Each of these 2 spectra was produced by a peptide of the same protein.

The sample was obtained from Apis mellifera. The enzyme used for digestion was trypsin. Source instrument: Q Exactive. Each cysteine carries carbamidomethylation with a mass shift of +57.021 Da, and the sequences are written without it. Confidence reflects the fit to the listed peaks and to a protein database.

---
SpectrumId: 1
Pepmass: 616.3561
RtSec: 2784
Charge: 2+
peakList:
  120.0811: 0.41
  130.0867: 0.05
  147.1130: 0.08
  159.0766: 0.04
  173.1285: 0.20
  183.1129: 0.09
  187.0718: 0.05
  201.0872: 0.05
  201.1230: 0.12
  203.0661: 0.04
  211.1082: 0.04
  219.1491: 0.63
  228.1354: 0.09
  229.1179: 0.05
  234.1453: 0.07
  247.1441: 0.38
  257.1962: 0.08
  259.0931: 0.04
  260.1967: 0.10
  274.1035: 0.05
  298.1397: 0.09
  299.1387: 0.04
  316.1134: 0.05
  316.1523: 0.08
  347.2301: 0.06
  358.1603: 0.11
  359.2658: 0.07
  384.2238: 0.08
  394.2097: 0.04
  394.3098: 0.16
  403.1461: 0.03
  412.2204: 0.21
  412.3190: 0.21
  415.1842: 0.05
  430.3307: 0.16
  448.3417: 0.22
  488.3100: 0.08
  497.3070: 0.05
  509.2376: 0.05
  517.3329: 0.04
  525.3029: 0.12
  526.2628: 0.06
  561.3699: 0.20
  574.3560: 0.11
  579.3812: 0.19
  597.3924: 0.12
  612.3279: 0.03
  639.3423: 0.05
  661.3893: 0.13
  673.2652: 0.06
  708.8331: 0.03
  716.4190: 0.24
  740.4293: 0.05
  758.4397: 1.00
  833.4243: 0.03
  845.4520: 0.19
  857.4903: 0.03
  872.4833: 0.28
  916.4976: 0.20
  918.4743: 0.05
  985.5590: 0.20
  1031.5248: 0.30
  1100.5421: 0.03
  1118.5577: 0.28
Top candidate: FVINPSGGLISK (99%)
Marked peaks: 147.1130 y1 +K; 234.1453 y2 +S; 347.2301 y3 +I; 517.3329 y5 +GL; 574.3560 y6 +G; 661.3893 y7 +S; 758.4397 y8 +P; 872.4833 y9 +N; 985.5590 y10 +I; 247.1441 b2 +FV; 130.0867 y1-NH3; 740.4293 y8-H2O; 219.1491 a2; 228.1354 internal-IN; 412.2204 internal-INPS; 525.3029 internal-PSGGLI; 120.0811 immonium F
Probably co-isolated: LSDAEVEEVLK, 2+, precursor 616.33. Ions: 201.1230 b2; 260.1967 y2; 316.1523 b3; 359.2658 y3; 488.3100 y4; 716.4190 y6; 916.4976 y8; 1031.5248 y9; 1118.5577 y10

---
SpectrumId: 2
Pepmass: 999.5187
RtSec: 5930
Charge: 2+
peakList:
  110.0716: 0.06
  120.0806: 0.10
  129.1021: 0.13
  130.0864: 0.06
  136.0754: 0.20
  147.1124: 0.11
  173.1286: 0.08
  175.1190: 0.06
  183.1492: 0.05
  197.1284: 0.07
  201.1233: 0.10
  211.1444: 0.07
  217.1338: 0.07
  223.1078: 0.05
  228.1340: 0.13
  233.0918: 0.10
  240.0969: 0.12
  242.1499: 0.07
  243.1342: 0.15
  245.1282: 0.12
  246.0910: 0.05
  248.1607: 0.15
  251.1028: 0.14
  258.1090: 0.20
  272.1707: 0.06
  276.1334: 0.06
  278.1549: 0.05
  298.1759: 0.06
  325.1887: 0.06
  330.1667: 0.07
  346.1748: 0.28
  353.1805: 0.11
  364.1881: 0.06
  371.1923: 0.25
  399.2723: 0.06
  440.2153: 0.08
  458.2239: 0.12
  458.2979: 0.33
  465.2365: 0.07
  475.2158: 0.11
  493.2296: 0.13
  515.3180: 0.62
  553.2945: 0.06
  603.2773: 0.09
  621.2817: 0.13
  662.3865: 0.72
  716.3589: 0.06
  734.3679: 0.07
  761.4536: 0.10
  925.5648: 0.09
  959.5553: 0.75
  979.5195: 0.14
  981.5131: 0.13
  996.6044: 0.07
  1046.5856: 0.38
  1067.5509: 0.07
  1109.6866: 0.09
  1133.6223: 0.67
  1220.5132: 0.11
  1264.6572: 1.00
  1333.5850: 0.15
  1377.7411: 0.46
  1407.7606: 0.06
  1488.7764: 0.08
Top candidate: YSLEQIMSSPTVFGPLTK (99%)
Marked peaks: 147.1124 y1 +K; 248.1607 y2 +T; 458.2979 y4 +PL; 515.3180 y5 +G; 662.3865 y6 +F; 761.4536 y7 +V; 959.5553 y9 +PT; 1046.5856 y10 +S; 1133.6223 y11 +S; 1264.6572 y12 +M; 1377.7411 y13 +I; 251.1028 b2 +YS; 364.1881 b3 +L; 493.2296 b4 +E; 621.2817 b5 +Q; 734.3679 b6 +I; 129.1021 y1-H2O; 130.0864 y1-NH3; 1488.7764 y14-NH3; 233.0918 b2-H2O; 346.1748 b3-H2O; 475.2158 b4-H2O; 603.2773 b5-H2O; 716.3589 b6-H2O; 223.1078 a2; 465.2365 a4; 173.1286 internal-SL-CO; 183.1492 internal-PL-CO; 201.1233 internal-SL; 211.1444 internal-PL; 240.0969 internal-EQ-H2O; 242.1499 internal-QI; 243.1342 internal-LE; 258.1090 internal-EQ; 298.1759 internal-PTV; 330.1667 internal-SLE; 353.1805 internal-LEQ-H2O; 371.1923 internal-LEQ; 458.2239 internal-SLEQ; 120.0806 immonium F; 136.0754 immonium Y

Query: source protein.
Sterol carrier protein 2 (408904, A0A7M7H2V0).

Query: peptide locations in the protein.
YSLEQIMSSPTVFGPLTK (196-213), FVINPSGGLISK (334-345).

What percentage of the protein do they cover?
30/539 residues (6%).